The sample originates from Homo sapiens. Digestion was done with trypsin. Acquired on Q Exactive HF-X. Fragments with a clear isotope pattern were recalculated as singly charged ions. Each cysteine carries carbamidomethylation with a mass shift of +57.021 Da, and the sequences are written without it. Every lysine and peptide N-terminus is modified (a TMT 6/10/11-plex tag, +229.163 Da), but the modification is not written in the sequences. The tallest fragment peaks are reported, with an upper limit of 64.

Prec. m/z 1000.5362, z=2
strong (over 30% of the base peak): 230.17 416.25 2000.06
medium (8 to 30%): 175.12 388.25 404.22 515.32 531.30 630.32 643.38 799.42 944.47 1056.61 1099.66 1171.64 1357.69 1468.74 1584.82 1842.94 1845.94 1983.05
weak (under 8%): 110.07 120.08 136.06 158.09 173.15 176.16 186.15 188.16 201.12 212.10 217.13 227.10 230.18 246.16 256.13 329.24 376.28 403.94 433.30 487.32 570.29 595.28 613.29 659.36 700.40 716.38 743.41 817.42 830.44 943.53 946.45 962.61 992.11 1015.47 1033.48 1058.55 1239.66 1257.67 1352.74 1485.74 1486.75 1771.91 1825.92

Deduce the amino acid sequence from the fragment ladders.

Precursor: m/z 1000.5362; charge: 2+; neutral mass: 1999.058 Da.

y series from the C-terminal end, starting value H2O + H+ (19.018):
y1 175.12: +156.10 = R
y2 246.16: +71.04 = A
y4 404.22: +158.06 = a gap (could be A + S, or G + T, in either order)
y6 630.32: +226.10 = a gap (could be E + P, in either order)
y7 743.41: +113.09 = L/I
y8 830.44: +87.03 = S
y9 943.53: +113.09 = L/I
y10 1056.61: +113.08 = L/I
y11 1171.64: +115.03 = D
y13 1357.69: +186.05 = a gap (could be A + D, or E + G, in either order)
y15 1584.82: +227.13 = a gap (could be A + R, or L/I + N, or Q + V, in either order)
Intact peptide (MH+) less the final y ion: 415.25 = W with the terminal +229.16

b series, reading in from the N-terminus, initial value a proton (1.007):
b1 416.25: +415.24 = W with the terminal +229.16
b2 515.32: +99.07 = V
b3 643.38: +128.06 = Q
b4 700.40: +57.02 = G
b6 944.47: +244.07 = a gap (could be D + E, or M(+15.99) + P, in either order)
b? 1257.67: +313.20 = residues left unassigned

The complement of y 1171.64 lies 129.03 from b 700.40: E

What the steps support is WVQGEDLLSL(226.10 Da)(158.06 Da)AR; they leave the rest open. Each L may be isoleucine.

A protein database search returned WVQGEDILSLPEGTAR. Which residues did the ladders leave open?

226.10 = PE (calculated 226.095)
158.06 = GT (calculated 158.069)
Its calculated mass is 1999.058 Da, and the precursor gives 1999.058.

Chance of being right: 99%
Ion assignments:
mz,ion
158.09,y1-NH3+
175.12,y1+
201.12,int LS
227.10,int PE
230.17,cleaved tag
246.16,y2+
388.25,a1+
404.22,y4+
416.25,b1+
487.32,a2+
515.32,b2+
613.29,y6-NH3+
630.32,y6+
643.38,b3+
700.40,b4+
743.41,y7+
830.44,y8+
943.53,y9+
944.47,b6+
1056.61,y10+
1171.64,y11+
1239.66,b9-H2O+
1257.67,b9+
1352.74,b10-H2O+
1357.69,y13+
1468.74,y14-NH3+
1584.82,y15+
2000.06,prec+